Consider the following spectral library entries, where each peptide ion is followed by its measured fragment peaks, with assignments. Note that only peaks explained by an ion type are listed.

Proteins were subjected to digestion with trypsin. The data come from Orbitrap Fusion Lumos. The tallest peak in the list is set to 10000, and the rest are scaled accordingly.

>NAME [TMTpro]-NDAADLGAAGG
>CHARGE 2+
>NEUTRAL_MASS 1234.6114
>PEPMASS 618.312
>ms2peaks
200.1028 : 184 internal-GAA
201.1231 : 118 internal-DL-28
204.0977 : 383 y3
229.1179 : 268 internal-DL
286.1389 : 331 internal-DLG
357.1766 : 103 internal-ADLG
419.2574 : 231 b1
534.2840 : 1796 b2
605.3214 : 1746 b3
648.3626 : 144 a4
676.3578 : 1255 b4
773.3773 : 254 b5-18
791.3847 : 10000 b5
904.4664 : 326 b6
961.4909 : 910 b7
1032.5275 : 226 b8
ID confidence: 0.99

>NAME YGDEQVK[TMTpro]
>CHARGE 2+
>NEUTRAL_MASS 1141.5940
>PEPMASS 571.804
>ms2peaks
136.0755 : 3328 imm(Y)
173.0555 : 715 internal-GD
217.0817 : 585 internal-DE-28
221.0920 : 805 b2
240.0974 : 597 internal-EQ-18
245.0765 : 1182 internal-DE
258.1082 : 765 internal-EQ
302.0977 : 654 internal-GDE
305.2141 : 641 tag ion
336.1188 : 2937 b3
373.1338 : 481 internal-DEQ
430.1556 : 422 internal-GDEQ
437.1656 : 530 a4
447.1502 : 318 b4-18
451.3198 : 10000 y1
465.1600 : 797 b4
550.3881 : 5366 y2
575.2101 : 142 b5-18
593.2187 : 212 b5
660.4367 : 233 y3-18
661.4204 : 1410 y3-17
678.4473 : 1204 y3
789.4749 : 135 y4-18
807.4853 : 329 y4
922.5112 : 142 y5
962.5162 : 164 y6-17
963.5146 : 189 y6-17 13C
979.5349 : 204 y6
ID confidence: 0.99

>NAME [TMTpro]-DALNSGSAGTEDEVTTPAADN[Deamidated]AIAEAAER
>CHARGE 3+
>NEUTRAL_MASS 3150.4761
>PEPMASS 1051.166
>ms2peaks
175.1186 : 482 y1
245.0760 : 871 internal-ED
346.1240 : 374 internal-TED
355.1605 : 560 internal-PAAD
374.1186 : 397 internal-EDE
375.1979 : 365 y3
403.1447 : 624 internal-GTED
420.2410 : 894 b1
446.2344 : 1115 y4
491.2769 : 1033 b2
541.2233 : 430 internal-PAADN[Deamidated]A
575.2770 : 446 y5
604.3615 : 2115 b3
646.3139 : 1622 y6
650.3101 : 1240 y13(2+)
700.8381 : 354 y14(2+)
718.4034 : 2306 b4
759.3983 : 570 y7
805.4363 : 1483 b5
830.4332 : 2109 y8
862.4572 : 1167 b6
921.4940 : 378 a7
931.4775 : 779 b7-18
945.4608 : 1324 y9
949.4884 : 2607 b7
1002.5141 : 740 b8-18
1020.5251 : 2888 b8
1060.4896 : 1237 y10
1077.5498 : 1204 b9
1131.5269 : 1267 y11
1178.5923 : 765 b10
1202.5620 : 784 y12
1281.5985 : 323 y13-18
1299.6144 : 10000 y13
1307.6392 : 624 b11
1400.6593 : 1603 y14
1422.6652 : 626 b12
1501.7080 : 2416 y15
1551.7086 : 699 b13
1600.7821 : 412 y16
1650.7740 : 574 b14
ID confidence: 0.99